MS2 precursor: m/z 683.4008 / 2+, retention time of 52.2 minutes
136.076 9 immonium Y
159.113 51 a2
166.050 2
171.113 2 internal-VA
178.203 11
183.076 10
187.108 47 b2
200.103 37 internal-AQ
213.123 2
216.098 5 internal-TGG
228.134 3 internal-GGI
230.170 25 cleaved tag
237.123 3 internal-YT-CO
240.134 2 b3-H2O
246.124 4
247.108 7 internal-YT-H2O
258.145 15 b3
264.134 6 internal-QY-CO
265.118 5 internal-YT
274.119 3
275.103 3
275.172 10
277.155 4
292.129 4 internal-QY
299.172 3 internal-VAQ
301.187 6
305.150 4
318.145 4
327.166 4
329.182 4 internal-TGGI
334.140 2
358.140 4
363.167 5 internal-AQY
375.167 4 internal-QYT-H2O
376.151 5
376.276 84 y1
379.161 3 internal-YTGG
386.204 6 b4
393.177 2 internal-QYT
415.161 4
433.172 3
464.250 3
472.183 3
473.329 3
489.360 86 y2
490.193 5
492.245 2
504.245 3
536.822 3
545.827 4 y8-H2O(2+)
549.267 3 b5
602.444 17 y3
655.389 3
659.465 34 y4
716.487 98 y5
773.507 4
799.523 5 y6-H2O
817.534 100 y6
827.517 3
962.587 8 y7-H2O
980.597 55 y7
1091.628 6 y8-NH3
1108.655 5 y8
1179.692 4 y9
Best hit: SVAQYTGGIIK(+229.16) (confidence 99%)
PTMs: a TMT 6/10/11-plex tag on K11; Chemical formula: C59[13C]4H105N14[15N]O18; Monoisotopic mass: 1364.7867 Da; Precursor mass error: +0.3 ppm; Intensity explained: 87%; Bond coverage: 9 of 10; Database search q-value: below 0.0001; Protein: Mitochondrial-processing peptidase subunit alpha (Pmpca, Q9DC61); Position in protein: 288-298; Order taken from the database: S1-V2

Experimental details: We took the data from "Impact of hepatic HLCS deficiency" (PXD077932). Species: Mus musculus. Recorded for this sample: run type: fraction series; material: liver; genotype: Hlcs floxed; time: 24 h fasted; tmt mix: eGFP-injected control and iCre-injected Hlcs liver knockout; fraction: 13. The protease here was trypsin. Instrument and fragmentation method: Orbitrap Fusion Lumos, HCD.